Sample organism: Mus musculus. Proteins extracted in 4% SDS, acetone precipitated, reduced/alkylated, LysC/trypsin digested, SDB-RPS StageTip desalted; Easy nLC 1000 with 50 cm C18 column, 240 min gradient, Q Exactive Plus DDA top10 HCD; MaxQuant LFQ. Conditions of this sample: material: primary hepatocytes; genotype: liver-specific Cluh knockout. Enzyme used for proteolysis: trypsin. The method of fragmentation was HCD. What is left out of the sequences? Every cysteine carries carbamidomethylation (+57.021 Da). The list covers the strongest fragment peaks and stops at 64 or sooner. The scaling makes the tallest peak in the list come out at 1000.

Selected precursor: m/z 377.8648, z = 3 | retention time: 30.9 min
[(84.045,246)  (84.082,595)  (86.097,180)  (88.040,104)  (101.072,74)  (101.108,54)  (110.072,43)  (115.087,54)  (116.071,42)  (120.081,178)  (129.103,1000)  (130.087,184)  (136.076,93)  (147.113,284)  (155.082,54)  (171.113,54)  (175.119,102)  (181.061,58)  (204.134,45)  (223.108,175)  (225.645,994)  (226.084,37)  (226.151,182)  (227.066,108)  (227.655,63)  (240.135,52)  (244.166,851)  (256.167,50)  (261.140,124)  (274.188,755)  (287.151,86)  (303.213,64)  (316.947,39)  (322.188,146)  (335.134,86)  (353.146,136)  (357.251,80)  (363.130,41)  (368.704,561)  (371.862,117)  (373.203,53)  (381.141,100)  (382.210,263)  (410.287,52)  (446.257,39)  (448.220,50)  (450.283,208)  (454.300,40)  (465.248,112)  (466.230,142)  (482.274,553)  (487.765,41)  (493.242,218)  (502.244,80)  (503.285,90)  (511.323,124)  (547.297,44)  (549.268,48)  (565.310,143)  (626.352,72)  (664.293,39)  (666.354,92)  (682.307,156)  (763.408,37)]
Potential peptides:
#1 [Gln->pyro-Glu]-QEKPTDFRK (confidence 99%)
Formula: C50H78N14O16
Error: +0.5 ppm
Explained intensity: 49%
Species: Mus musculus
Peak annotations:
84.045 → a1+
84.082 → imm K-NH3
88.040 → imm D
101.072 → imm Q
101.108 → imm K
120.081 → imm F
129.103 → y1-H2O+
130.087 → y1-NH3+
147.113 → y1+
225.645 → y3++
303.213 → y2+
371.862 → precursor-H2O+++
373.203 → y6-H2O++
382.210 → y6++
446.257 → y7++
448.220 → b4-H2O+
450.283 → y3+
466.230 → b4+
493.242 → b8++
547.297 → y4-H2O+
549.268 → b5-H2O+
565.310 → y4+
664.293 → b6-H2O+
666.354 → y5+
682.307 → b6+
763.408 → y6+